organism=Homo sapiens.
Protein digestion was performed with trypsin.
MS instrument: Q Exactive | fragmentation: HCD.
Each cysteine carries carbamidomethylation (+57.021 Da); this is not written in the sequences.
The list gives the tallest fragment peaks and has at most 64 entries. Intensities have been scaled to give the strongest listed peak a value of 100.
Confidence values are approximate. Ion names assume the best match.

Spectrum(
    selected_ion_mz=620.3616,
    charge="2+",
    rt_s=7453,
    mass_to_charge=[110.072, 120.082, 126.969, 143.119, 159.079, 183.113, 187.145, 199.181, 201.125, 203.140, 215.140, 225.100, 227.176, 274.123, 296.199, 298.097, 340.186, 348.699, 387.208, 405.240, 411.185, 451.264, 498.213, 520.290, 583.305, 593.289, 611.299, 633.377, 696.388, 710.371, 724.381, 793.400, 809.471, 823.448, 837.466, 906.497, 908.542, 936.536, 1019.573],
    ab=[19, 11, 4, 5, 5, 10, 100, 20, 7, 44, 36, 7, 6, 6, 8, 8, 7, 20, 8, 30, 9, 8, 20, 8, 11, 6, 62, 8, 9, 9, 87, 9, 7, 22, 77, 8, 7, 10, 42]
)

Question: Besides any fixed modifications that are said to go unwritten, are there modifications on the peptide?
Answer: No, none.

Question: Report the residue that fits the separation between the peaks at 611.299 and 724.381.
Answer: Between the peaks lies a gap of 113.082, matching leucine or isoleucine (L/I), for which the residue mass is 113.084.

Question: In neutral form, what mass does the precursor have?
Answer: First m/z − 1.00728, then × 2: 1238.709 Da.

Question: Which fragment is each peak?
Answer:
imm H 110.072
int LS-H2O 183.113
int TL-CO 187.145
a2 199.181
int LS 201.125
y2 203.140
int TL 215.140
int SH 225.100
b2 227.176
int CL 274.123
b3-H2O 296.199
int HC 298.097
int CLL 387.208
int HCL 411.185
b4 451.264
int LSHC 498.213
a5 583.305
b5-H2O 593.289
b5 611.299
a6 696.388
b6 724.381
a7 809.471
b7 837.466
a8 908.542
b8 936.536
b9-H2O 1019.573

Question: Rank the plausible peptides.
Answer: LLSHCLLVTLA (confidence 0.99)

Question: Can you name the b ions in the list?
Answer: b2, b4, b5, b6, b7 and b8.

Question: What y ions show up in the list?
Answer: y2.